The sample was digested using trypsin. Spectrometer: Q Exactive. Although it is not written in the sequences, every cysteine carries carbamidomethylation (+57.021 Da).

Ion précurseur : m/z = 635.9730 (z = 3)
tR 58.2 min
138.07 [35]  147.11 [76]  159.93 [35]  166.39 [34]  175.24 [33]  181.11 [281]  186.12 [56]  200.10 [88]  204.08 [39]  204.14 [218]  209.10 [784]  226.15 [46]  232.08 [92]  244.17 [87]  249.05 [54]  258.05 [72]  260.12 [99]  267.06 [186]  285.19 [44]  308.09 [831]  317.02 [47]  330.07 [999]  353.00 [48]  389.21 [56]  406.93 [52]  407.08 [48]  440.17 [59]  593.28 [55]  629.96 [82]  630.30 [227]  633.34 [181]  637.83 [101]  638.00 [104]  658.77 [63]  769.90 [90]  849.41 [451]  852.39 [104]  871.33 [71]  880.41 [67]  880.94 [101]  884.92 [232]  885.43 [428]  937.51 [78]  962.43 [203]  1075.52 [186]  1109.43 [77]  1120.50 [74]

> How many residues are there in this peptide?
A total of 17 residues.

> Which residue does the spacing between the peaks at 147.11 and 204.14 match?
Between the peaks lies a gap of 57.03, matching glycine (G), for which the residue mass is 57.02.

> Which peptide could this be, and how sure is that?
HACATSENVFRPFGQGK
Match confidence: 99%
Alternative assignments: none found

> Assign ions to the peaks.
y1 = 147.11; a2 = 181.11; y2-H2O = 186.12; y2 = 204.14; b2 = 209.10; y4 = 389.21; b4 = 440.17; p-H2O 3+ = 629.96; p-NH3 3+ = 630.30; y6 = 633.34; y15 2+ = 849.41; b8 = 871.33; b16 2+ = 880.41; y16 2+ = 884.92; y16 2+ 13C = 885.43

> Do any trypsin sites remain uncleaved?
No missed cleavages.

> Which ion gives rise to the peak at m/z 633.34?
The ion at m/z 633.34 is y6, corresponding to the last 6 residues (PFGQGK), charge 1+.

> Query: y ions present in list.
y1, y2, y4, y6, y15 and y16.